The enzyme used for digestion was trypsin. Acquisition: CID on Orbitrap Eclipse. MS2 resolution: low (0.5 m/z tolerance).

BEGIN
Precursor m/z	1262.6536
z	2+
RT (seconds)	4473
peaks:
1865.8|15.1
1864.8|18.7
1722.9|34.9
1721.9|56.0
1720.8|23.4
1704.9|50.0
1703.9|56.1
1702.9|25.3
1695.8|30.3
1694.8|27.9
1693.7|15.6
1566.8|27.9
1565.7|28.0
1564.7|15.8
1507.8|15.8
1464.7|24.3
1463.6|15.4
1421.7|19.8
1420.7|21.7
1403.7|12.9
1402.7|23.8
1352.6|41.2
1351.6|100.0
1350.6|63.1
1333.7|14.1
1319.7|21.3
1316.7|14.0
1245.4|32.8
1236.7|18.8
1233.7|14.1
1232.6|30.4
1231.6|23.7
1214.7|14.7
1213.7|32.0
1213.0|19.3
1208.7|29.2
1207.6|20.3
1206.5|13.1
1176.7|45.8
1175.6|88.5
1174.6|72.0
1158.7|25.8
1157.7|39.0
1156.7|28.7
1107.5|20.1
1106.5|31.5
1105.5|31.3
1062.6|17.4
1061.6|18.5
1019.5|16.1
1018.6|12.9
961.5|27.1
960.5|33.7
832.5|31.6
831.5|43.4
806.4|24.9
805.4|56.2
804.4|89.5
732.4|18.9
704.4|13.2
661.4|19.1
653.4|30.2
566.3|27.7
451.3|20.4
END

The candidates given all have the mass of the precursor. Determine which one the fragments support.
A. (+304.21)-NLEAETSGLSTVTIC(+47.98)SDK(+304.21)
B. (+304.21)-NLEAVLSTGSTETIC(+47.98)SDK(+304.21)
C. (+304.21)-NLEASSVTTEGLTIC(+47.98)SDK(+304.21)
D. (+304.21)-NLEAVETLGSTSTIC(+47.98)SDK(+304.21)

Choose D, (+304.21)-NLEAVETLGSTSTIC(+47.98)SDK(+304.21). Matching the b and y ions to the spectrum gives 10 for A, 10 for B, 10 for C and 19 for D.

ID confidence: fairly high
Fragment ions: y1 451.3 | y2 566.3 | y3 653.4 | b3 661.4 | a4 704.4 | b4 732.4 | y4 804.4 | y4 isotope 805.4 | b5 831.5 | b6 960.5 | y6 1018.6 | b7 1061.6 | y7 1105.5 | b8-H2O 1156.7 | b8-NH3 1157.7 | b8-NH3 isotope 1158.7 | b8 1174.6 | y8 1206.5 | b9-H2O 1213.7 | b9-H2O isotope 1214.7 | b9 1231.6 | y10-NH3 1333.7 | y10 1350.6 | b11-NH3 1402.7 | b11-NH3 isotope 1403.7 | y11 1463.6 | y12 1564.7 | y13 1693.7 | b14-H2O 1702.9 | b14-NH3 1703.9 | b14-NH3 isotope 1704.9 | b14 1720.8